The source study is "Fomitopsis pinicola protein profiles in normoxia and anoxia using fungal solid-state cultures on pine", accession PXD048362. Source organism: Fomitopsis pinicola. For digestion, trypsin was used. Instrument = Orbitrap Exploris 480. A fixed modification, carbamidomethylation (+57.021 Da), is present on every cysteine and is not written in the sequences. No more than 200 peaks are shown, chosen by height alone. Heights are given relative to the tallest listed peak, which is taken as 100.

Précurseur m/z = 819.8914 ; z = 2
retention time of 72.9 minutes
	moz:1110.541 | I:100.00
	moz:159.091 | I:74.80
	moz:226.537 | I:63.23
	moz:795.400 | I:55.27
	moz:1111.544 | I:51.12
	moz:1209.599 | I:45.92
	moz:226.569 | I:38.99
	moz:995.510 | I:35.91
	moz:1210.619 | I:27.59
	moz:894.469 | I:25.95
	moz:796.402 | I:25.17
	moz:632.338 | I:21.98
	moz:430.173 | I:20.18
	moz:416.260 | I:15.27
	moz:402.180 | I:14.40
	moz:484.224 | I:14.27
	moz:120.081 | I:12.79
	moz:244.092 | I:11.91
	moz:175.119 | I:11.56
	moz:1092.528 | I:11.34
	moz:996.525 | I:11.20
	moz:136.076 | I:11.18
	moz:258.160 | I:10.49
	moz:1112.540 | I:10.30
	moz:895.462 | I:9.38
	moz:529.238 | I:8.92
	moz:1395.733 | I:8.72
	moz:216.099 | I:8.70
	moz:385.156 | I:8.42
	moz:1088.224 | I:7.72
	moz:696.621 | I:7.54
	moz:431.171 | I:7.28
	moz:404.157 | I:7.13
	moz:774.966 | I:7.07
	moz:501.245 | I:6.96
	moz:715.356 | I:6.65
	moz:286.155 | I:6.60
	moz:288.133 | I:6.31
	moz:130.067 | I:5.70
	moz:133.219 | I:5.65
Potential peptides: unassigned